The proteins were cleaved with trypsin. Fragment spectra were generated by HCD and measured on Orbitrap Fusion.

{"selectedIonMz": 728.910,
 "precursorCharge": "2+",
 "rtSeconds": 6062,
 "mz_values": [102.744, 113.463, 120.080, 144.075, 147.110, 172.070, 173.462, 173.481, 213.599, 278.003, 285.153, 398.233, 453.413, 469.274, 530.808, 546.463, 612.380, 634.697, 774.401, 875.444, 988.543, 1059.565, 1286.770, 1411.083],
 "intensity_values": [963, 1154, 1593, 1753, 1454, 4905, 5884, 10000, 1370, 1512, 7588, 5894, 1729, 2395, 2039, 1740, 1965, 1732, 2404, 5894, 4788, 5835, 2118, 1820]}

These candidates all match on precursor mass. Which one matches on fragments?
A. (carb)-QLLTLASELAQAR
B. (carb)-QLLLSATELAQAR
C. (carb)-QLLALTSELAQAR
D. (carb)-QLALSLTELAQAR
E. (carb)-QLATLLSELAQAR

Answer: C
Count of matched b and y ions: 6 for A, 4 for B, 8 for C, 4 for D and 3 for E.

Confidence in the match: 0.90
Assignments:
144.08: a1
172.07: b1
285.15: b2
398.23: b3
469.27: b4
774.40: y7
875.44: y8
988.54: y9
1059.57: y10